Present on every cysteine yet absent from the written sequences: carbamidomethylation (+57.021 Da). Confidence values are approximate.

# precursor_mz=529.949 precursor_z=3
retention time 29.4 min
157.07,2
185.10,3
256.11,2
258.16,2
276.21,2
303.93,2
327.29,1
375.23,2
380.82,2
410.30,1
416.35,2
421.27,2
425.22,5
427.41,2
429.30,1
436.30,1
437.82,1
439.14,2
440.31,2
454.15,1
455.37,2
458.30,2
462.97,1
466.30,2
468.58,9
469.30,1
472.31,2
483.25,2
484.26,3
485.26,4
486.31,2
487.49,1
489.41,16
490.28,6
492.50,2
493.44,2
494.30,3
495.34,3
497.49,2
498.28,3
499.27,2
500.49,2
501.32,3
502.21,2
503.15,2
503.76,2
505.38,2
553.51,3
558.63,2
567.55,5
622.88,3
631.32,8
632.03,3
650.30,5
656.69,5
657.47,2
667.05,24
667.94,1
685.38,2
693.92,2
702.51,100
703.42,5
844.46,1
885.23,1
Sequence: ALAAQQASLGSAKDEK
Match confidence: high, 90%
Modifications: none
Molecular formula: C66H114N20O25
Explained intensity: 54%
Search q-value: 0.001
Measured neutral mass: 1586.825 Da
Peaks accounted for: a2 157.07, b2 185.10, y2 276.21, y14^3 468.58, y4-H2O 501.32, y11^2 567.55, y12^2 631.32, y13^2 667.05, y14^2 702.51

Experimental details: The sample was sourced from Trypanosoma cruzi Dm28c. Digestion: trypsin. Source instrument: LTQ Orbitrap XL ETD. Expect fragment mass errors of up to 0.5 m/z.